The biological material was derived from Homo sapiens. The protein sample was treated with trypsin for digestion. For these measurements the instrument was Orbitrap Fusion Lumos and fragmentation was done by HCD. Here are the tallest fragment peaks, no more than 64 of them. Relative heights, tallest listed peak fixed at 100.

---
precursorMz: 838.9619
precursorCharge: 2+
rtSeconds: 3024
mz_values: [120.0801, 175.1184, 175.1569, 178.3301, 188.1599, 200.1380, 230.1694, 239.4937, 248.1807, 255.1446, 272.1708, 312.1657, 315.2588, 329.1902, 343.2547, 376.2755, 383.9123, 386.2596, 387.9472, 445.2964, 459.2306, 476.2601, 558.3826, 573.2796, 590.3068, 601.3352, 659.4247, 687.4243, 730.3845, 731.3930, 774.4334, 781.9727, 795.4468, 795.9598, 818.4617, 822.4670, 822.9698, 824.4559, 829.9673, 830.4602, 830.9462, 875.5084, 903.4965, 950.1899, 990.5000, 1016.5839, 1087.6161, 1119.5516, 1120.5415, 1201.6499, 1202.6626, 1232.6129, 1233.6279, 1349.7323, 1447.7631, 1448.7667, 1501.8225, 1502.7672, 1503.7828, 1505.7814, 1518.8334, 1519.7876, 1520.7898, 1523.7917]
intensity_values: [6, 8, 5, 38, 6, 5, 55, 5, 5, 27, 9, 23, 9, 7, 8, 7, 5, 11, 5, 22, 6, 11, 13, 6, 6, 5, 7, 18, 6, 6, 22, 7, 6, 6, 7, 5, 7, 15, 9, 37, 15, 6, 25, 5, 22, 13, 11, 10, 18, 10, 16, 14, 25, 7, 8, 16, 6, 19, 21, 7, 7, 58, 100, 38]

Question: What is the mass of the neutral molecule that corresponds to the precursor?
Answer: M = (m/z − 1.00728) × 2 = 1675.909 Da.

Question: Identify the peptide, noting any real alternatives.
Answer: SK(+229.16)LESELANFGPR
Assignment confidence: 99%

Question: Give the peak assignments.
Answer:
| m/z | ion |
|---|---|
| 230.17 | cleaved tag |
| 830.46 | prec-17^2+ |
| 255.14 | y2-17 |
| 903.50 | b6 |
| 312.17 | y3-17 |
| 990.50 | y9 |
| 445.30 | b2 |
| 774.43 | y7 |
| 687.42 | b4 |
| 1232.61 | y11 |
| 558.38 | b3 |
| 1016.58 | b7 |
| 476.26 | y4 |
| 1087.62 | b8 |
| 1119.55 | y10 |
| 1201.65 | b9 |
| 272.17 | y2 |
| 829.97 | prec-18^2+ |
| 175.12 | y1 |
| 329.19 | y3 |
| 659.42 | a4 |
| 120.08 | Imm-F |
| 573.28 | y5-17 |
| 590.31 | y5 |
| 875.51 | a6 |
| 795.45 | y12^2+ |
| 459.23 | y4-17 |
| 601.34 | b9^2+ |